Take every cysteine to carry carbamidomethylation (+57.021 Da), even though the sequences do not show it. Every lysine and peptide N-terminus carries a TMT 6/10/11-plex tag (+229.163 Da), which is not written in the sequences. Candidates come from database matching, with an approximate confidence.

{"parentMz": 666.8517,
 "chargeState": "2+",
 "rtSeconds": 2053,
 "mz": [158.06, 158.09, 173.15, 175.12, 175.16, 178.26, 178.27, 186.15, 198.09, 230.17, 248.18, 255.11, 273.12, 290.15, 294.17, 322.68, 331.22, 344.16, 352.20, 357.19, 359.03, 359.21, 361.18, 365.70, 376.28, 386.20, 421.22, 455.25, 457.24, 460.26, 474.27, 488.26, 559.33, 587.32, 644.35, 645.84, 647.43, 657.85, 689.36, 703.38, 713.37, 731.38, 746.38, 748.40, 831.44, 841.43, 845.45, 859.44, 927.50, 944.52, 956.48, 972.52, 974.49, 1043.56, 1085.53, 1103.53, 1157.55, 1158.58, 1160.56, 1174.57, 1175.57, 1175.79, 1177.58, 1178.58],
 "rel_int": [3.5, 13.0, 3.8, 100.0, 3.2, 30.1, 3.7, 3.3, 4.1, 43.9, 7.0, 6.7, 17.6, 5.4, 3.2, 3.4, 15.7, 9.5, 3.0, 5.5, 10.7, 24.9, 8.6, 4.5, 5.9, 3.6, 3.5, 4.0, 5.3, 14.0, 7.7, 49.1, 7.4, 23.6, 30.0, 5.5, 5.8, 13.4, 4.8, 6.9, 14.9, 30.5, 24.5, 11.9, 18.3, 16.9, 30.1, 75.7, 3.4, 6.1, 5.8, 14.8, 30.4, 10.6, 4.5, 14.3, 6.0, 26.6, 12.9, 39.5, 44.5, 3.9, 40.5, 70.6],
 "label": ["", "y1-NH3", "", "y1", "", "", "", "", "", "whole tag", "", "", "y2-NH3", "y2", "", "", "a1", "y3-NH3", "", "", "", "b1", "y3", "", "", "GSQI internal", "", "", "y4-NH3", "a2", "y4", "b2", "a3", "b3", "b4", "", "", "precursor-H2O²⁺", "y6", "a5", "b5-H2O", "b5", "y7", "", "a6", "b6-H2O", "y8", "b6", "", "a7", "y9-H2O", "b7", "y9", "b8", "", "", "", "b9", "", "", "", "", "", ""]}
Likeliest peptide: EEVGSQIADR (0.99)
Modified residues: only the fixed ones
Elemental formula: C52[13C]4H94N15[15N]O21
Theoretical neutral mass: 1331.6884 Da
Error: +0.3 ppm
Matched intensity: 66%
Backbone bonds with an ion: 9 of 9
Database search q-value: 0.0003
Organism: Cricetulus griseus
Measured neutral mass: 1331.689 Da

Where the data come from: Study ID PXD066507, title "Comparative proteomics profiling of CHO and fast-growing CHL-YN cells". The sample was sourced from Cricetulus griseus. The sample: tmt channels: CHO-K1-IgG cells, CHL-YN-IgG cells, lung tissue (triplicates); fraction: 23. Cleavage enzyme: trypsin. Fragmentation: HCD; instrument: Orbitrap Fusion Lumos.